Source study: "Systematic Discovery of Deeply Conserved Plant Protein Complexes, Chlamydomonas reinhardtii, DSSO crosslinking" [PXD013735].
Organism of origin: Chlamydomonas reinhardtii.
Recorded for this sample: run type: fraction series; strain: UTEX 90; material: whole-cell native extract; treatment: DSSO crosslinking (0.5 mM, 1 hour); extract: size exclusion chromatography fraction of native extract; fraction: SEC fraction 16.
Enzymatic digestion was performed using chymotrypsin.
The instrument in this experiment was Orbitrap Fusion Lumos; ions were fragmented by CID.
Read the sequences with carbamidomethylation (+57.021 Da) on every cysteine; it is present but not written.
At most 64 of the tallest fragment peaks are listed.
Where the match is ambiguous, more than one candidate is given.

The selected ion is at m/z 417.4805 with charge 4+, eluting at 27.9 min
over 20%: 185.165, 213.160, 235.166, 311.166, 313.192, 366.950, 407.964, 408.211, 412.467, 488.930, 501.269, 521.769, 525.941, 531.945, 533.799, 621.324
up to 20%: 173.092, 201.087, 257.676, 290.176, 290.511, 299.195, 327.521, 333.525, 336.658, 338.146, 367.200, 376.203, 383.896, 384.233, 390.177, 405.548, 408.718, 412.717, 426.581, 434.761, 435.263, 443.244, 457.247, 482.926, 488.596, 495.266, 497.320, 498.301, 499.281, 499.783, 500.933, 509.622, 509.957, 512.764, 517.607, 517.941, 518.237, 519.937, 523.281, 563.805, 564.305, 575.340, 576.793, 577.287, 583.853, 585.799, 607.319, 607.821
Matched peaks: 313.192 is b5++ | 336.658 is y6++ | 383.896 is b10+++ | 384.233 is b3 | 390.177 is y3 | 426.581 is b11+++ | 457.247 is y8++ | 497.320 is b4 | 498.301 is b8++ | 512.764 is y9-H2O++ | 518.237 is y4 | 521.769 is y9++ | 523.281 is y13+++ | 575.340 is b10++ | 576.793 is y10-H2O++ | 577.287 is y10-NH3++ | 585.799 is y10++
Assignment: VRQLQEKLPGQSHF
How sure: 0.99
Error: -1.3 ppm; Explained intensity: 22%; Cleavages seen: 8 of 13; Protein: NADH:ubiquinone reductase (non-electrogenic) (CHLRE_19g750547v5, A0A2K3CNE3); Protein positions: 356-369; Residues whose order the peaks leave open: R2-Q3, K7-L8, P9-G10, S12-F14